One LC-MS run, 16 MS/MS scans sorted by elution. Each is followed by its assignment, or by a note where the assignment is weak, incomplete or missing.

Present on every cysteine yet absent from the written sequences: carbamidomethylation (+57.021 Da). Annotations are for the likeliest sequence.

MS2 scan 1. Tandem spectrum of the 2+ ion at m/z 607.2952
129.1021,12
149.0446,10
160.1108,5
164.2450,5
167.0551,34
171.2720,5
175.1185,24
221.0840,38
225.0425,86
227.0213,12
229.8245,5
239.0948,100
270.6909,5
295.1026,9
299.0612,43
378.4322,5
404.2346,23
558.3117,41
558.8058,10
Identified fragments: none made
Likeliest peptide: unidentified

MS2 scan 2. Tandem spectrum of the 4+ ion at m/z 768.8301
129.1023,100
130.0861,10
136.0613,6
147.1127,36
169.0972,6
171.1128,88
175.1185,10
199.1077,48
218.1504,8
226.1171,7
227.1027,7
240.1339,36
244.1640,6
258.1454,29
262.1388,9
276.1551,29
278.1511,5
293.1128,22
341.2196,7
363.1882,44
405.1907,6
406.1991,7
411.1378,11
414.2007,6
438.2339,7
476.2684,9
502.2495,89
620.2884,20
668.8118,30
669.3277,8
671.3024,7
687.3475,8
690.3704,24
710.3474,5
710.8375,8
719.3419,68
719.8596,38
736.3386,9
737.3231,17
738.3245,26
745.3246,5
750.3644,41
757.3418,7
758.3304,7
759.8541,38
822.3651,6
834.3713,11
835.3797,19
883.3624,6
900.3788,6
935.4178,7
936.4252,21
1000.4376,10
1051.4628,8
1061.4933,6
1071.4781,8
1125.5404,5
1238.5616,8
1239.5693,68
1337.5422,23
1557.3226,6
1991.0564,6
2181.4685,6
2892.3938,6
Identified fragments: none made
Likeliest peptide: unidentified

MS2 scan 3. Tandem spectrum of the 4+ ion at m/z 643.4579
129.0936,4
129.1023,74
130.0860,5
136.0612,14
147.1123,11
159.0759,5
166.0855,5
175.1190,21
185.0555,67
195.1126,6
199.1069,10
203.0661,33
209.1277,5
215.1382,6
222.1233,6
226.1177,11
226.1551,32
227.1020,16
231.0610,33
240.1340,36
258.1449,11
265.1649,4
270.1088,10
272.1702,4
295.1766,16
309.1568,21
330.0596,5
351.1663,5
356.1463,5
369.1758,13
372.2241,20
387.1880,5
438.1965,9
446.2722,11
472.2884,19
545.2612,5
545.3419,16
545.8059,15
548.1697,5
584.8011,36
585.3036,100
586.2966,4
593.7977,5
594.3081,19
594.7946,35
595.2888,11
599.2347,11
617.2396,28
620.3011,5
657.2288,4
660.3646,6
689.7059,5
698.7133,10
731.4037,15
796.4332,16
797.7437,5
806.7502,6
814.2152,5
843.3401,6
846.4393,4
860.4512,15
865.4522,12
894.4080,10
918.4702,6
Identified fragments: none made
Likeliest peptide: not identified

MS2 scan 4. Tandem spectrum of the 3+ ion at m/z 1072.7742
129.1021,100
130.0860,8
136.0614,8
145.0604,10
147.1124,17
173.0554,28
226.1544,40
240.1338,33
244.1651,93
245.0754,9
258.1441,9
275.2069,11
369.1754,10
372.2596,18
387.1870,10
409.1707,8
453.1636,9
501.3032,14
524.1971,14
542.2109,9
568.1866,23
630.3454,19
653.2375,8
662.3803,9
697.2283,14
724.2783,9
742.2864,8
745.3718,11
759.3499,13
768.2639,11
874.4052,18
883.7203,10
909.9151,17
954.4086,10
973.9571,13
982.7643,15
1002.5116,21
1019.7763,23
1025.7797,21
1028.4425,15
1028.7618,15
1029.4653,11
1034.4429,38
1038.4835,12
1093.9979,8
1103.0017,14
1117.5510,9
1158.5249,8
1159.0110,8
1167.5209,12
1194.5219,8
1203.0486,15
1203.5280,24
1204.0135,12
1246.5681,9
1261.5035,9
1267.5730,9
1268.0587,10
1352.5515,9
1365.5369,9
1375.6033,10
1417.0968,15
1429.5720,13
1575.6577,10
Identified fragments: none made
Likeliest peptide: unassigned

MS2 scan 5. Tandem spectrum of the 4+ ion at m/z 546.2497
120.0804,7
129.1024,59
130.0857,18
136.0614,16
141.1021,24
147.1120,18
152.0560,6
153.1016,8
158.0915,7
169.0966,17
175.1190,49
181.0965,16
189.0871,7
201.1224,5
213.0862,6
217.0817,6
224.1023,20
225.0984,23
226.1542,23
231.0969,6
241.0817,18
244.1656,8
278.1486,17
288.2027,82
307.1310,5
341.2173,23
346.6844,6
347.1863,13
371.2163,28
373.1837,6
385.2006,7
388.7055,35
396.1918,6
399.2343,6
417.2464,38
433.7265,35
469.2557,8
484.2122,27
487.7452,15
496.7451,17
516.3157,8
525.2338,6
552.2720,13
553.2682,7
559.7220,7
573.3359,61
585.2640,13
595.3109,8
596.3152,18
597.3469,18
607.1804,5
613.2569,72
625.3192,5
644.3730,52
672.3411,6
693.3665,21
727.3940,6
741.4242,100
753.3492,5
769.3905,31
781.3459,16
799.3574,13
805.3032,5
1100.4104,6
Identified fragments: none made
Likeliest peptide: no reliable match

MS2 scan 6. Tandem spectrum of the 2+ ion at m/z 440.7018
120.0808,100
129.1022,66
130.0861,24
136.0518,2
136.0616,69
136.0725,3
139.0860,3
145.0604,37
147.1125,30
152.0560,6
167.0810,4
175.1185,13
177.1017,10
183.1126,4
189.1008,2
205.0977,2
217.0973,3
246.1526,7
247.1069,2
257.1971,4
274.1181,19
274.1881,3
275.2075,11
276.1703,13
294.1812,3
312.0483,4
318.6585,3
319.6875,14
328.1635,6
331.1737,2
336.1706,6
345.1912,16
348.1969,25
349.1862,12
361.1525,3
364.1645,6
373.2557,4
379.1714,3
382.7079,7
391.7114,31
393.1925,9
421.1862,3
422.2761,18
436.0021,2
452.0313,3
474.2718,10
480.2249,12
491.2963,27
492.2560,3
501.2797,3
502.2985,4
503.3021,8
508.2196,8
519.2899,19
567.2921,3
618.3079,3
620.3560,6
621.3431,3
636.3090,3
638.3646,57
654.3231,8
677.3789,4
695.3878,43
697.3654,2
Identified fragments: none made
Likeliest peptide: not identified

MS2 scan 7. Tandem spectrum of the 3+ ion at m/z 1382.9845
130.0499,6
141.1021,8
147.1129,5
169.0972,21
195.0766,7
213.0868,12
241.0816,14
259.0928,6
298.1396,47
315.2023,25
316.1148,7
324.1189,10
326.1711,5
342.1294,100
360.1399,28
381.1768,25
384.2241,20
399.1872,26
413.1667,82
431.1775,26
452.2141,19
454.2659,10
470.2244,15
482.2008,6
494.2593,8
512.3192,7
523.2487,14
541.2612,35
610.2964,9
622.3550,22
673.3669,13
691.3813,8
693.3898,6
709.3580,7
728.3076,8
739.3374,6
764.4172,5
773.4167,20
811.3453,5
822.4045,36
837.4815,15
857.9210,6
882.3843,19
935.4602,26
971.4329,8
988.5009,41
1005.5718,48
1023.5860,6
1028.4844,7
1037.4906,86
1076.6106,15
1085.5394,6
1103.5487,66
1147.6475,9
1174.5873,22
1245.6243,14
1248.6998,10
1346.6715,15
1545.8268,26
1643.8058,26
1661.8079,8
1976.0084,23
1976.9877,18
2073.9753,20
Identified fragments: none made
Likeliest peptide: unassigned

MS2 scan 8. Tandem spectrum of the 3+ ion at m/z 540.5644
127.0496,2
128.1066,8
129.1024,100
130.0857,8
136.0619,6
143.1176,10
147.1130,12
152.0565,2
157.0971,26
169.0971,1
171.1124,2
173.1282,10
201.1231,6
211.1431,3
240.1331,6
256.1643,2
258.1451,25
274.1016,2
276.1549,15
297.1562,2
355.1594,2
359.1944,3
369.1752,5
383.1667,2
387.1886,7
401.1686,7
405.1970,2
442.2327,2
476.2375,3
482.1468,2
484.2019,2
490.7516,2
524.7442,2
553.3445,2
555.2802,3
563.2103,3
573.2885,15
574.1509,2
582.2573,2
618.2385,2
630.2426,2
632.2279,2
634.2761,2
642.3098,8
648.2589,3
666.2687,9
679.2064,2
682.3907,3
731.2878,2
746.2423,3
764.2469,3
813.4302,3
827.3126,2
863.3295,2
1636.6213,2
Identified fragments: none made
Likeliest peptide: not identified

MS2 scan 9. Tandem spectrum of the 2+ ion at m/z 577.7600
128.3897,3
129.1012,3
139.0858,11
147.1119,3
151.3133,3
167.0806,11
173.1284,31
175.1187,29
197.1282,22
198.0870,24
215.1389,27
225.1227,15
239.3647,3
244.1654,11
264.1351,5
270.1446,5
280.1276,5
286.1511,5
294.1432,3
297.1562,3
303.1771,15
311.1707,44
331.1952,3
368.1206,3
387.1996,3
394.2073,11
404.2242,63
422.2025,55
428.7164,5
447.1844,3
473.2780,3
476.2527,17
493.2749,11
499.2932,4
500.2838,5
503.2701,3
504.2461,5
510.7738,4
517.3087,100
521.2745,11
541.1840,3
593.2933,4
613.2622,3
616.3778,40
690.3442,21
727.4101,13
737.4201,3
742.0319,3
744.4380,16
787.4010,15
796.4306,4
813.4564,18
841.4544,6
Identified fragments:
175.1187: y(1) +R
303.1771: y(2) +Q
690.3442: y(5) +CRA
787.4010: y(6) +P
394.2073: y(6)^2
368.1206: b(3) +SLS[Phospho]
286.1511: y(2)-NH3
428.7164: y(7)-H3PO4^2
270.1446: b(3)-H3PO4
173.1284: a(2)
Likeliest peptide: SLS[Phospho]PCRAQR [speculative, 30%] / S[Phospho]LSPCRAQR [speculative, 10%]

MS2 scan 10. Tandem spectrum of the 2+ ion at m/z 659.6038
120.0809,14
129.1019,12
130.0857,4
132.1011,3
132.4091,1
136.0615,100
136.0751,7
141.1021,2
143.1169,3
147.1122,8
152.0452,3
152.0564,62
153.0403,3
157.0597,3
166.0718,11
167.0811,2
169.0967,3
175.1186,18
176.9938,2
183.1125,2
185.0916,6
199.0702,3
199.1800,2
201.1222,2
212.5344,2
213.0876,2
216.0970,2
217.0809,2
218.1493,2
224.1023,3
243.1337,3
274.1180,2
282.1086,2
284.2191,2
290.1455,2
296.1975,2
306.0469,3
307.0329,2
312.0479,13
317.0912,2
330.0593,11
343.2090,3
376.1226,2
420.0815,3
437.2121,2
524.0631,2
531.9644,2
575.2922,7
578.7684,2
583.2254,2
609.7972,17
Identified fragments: none made
Likeliest peptide: no confident match

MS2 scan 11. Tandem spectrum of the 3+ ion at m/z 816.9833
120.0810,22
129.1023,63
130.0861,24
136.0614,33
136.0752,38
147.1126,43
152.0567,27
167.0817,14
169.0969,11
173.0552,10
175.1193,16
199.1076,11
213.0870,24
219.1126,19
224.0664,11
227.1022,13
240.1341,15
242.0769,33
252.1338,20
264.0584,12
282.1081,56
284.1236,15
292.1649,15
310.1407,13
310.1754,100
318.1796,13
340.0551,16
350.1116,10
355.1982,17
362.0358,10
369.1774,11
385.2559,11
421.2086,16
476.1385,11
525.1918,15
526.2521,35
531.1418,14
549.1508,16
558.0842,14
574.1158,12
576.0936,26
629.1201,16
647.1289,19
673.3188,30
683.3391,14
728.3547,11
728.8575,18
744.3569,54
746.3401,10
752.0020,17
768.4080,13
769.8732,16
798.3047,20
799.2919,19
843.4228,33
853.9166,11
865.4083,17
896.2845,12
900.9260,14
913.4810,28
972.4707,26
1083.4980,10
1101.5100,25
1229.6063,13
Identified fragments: none made
Likeliest peptide: unknown

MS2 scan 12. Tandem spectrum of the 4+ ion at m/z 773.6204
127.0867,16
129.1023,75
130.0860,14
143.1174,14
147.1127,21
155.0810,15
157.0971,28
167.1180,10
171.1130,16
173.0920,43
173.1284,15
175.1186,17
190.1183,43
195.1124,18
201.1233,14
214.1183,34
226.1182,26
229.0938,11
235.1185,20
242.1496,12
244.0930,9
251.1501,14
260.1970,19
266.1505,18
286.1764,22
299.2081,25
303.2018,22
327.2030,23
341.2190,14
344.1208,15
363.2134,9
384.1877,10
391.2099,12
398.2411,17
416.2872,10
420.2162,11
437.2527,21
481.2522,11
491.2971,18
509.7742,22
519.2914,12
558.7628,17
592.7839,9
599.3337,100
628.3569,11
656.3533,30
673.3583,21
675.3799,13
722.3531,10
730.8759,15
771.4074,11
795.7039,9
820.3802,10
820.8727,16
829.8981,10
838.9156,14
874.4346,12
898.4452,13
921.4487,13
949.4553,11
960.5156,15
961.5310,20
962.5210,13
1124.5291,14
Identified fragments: none made
Likeliest peptide: none found

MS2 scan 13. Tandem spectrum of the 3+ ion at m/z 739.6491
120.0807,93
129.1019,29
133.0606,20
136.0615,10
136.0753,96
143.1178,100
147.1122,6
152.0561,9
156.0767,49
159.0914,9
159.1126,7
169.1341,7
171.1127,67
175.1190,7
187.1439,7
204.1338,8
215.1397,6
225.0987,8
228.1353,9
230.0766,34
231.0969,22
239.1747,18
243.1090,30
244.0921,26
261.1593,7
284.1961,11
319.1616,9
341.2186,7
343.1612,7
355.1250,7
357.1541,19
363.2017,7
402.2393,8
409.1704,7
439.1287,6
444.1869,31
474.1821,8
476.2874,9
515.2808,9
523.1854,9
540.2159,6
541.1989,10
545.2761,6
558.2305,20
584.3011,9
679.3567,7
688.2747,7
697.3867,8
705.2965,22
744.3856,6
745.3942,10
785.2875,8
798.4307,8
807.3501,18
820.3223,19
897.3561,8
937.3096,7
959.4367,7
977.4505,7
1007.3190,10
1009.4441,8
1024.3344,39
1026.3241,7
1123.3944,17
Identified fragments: none made
Likeliest peptide: no reliable match

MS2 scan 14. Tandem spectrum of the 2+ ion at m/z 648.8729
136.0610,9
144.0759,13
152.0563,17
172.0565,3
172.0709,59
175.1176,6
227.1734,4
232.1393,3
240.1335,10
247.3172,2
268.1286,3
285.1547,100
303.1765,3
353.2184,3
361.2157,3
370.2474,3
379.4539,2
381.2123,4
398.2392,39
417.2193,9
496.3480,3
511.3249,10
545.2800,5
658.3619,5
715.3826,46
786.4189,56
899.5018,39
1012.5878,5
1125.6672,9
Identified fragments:
175.1176: y(1) +R
715.3826: y(5)
786.4189: y(6) +A
899.5018: y(7) +I
1012.5878: y(8) +L
285.1547: b(3) +NAV
398.2392: b(4) +L
511.3249: b(5) +I
268.1286: b(3)-NH3
381.2123: b(4)-NH3
370.2474: a(4)
Likeliest peptide: NAVLIAYTIYR [speculative, 20%] / NAVLAIYTIYR [speculative, 5%]

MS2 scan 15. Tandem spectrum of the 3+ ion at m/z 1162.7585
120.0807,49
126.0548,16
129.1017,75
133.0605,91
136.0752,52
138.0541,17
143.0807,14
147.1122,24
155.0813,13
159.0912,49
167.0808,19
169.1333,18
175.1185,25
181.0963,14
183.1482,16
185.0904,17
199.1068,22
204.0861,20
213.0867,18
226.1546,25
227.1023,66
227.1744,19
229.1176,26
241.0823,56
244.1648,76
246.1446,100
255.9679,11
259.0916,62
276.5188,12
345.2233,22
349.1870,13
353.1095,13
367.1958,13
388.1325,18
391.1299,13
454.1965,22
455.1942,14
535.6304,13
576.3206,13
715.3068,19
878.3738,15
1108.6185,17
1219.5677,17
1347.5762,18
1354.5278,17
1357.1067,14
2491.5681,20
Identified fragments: none made
Likeliest peptide: no confident match

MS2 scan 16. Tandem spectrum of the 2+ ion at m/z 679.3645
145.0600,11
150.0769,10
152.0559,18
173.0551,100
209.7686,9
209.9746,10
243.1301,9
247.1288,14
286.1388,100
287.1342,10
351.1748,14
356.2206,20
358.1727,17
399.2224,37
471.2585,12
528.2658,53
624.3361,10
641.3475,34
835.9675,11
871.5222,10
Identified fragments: none made
Likeliest peptide: not identified

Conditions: The sample comes from Mus musculus. The sample: extract: phosphopeptides (titanium dioxide enrichment). Digestion: trypsin. Which instrument? Q Exactive.